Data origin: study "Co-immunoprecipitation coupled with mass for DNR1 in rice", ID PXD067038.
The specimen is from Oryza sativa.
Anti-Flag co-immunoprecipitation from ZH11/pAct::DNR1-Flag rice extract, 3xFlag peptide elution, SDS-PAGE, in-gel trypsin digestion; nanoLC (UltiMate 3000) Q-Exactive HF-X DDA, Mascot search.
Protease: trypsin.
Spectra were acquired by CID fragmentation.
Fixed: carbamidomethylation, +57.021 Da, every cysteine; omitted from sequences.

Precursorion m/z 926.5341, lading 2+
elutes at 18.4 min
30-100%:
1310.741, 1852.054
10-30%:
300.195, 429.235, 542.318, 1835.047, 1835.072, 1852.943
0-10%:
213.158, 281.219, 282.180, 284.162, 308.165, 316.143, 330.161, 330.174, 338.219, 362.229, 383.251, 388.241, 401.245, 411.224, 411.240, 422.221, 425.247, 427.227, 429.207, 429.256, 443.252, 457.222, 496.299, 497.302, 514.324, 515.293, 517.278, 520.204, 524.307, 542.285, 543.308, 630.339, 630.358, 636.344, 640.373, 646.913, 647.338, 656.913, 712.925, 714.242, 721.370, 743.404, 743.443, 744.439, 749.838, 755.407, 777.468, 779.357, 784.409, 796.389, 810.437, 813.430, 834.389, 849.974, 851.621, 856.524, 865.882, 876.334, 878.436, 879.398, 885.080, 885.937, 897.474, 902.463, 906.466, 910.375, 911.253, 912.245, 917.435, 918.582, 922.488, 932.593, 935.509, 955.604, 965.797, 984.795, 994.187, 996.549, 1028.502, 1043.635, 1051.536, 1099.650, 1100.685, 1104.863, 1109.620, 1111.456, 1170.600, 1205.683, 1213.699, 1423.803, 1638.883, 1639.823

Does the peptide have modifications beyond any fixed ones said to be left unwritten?
No.

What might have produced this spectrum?
LVSELPNGSVLLLENVR (confidence 99%)

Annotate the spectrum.
213.158 b2; 282.180 b3-H2O; 300.195 b3; 411.224 b4-H2O; 429.235 b4; 514.324 a5; 517.278 y4; 524.307 b5-H2O; 542.318 b5; 630.358 y5; 743.443 y6; 810.437 b8; 856.524 y7; 897.474 b9; 955.604 y8; 996.549 b10; 1099.650 y10; 1109.620 b11; 1205.683 b12-NH3; 1213.699 y11; 1310.741 y12; 1423.803 y13; 1852.054 precursor

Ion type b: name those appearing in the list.
b2, b3, b4, b5, b8, b9, b10 and b11.

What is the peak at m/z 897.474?
The m/z 897.474 peak is b9, meaning the first 9 residues (LVSELPNGS), charge 1+.

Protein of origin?
Phosphoglycerate kinase (Os05g0496200, A0A0P0WP33), residues 184 to 200 (other genes whose proteins hold it: 1).